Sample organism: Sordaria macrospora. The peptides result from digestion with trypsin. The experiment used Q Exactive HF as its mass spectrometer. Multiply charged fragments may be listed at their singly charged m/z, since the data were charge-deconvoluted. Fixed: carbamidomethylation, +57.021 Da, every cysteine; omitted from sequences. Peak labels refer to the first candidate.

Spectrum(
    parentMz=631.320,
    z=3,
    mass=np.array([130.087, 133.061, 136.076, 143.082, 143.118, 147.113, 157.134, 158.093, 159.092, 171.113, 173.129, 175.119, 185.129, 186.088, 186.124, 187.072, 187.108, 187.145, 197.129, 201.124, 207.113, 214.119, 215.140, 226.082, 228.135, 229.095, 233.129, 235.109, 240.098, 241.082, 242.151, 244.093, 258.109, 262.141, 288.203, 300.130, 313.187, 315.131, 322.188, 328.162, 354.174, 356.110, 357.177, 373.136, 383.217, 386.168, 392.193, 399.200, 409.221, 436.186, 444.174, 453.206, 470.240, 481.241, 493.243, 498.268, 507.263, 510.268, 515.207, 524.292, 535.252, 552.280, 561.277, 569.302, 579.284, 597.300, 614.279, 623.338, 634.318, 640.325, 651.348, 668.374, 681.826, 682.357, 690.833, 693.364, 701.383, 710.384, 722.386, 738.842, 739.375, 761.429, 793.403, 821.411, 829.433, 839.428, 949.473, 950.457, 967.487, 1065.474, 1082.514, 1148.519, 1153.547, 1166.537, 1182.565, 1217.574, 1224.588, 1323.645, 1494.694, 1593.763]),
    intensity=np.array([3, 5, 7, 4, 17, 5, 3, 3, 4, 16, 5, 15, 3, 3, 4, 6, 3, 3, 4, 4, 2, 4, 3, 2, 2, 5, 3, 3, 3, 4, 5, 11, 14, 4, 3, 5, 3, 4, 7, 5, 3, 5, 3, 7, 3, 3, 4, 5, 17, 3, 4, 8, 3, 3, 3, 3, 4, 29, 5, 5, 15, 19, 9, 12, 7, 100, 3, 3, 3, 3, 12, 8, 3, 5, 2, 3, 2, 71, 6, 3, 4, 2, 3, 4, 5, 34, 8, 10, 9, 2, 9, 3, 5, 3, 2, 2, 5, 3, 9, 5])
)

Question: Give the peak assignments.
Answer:
mz,ion
175.119,y1
322.188,y2
409.221,y3
510.268,y4
597.300,y5
710.384,y6
839.428,y7
967.487,y8
1082.514,y9
1153.547,y10
1224.588,y11
1323.645,y12
171.113,b2
242.151,b3
470.240,b5
569.302,b6
668.374,b7
158.093,y1-17
392.193,y3-17
493.243,y4-17
579.284,y5-18
693.364,y6-17
821.411,y7-18
949.473,y8-18
950.457,y8-17
453.206,b5-17
552.280,b6-17
651.348,b7-17
722.386,b8-17
143.118,a2
143.082,internal AA
157.134,internal LA-28
173.129,internal LS-28
185.129,internal LA
186.088,internal AN
186.124,internal NV-28
187.072,internal AD
201.124,internal LS
207.113,internal SF-28
214.119,internal NV
229.095,internal NN
235.109,internal SF
240.098,internal QE-18
244.093,internal DQ
258.109,internal QE
300.130,internal ANN
313.187,internal NVV
315.131,internal ADQ
328.162,internal NNV
357.177,internal VAAD
373.136,internal DQE
386.168,internal AADQ
399.200,internal ANNV
444.174,internal ADQE

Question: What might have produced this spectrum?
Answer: GLANNVVAADQELSTSFR, probability 0.99

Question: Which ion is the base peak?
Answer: The ion observed at m/z 597.300 is y5. It represents the last 5 residues (STSFR), charge 1+.